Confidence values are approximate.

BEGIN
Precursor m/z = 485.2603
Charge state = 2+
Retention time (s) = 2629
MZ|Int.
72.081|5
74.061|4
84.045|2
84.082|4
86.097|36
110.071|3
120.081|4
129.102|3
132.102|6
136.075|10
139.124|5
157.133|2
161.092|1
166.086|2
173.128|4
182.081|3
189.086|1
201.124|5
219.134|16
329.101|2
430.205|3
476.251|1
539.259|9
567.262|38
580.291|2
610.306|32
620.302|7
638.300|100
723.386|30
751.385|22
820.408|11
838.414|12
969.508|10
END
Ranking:
- SARDHAISL [confident]
Modifications: none | Elemental formula: C40H68N14O14 | Calculated monoisotopic mass: 968.5039 Da | Precursor error: +2.2 ppm | Share of listed intensity explained: 83% | Bond coverage: 5 of 8 | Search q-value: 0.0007 | Protein: Protein PRRC2C (PRRC2C, Q9Y520) | Location: 792-800
Peak labels: imm(L/I) = 86.10, imm(H) = 110.07, y(1) = 132.10, y(2)-H2O = 201.12, y(2) = 219.13, b(4) = 430.21, precursor-H2O^2 = 476.25, b(5) = 567.26, a(6) = 610.31, b(6) = 638.30, a(7) = 723.39, b(7) = 751.39, b(8)-H2O = 820.41, b(8) = 838.41, precursor = 969.51

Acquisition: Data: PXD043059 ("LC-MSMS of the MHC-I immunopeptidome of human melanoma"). Sample from Homo sapiens. The sample: extract: MHC class I immunoprecipitated peptides. Protease: none. Tandem mass spectra were obtained on orbitrap.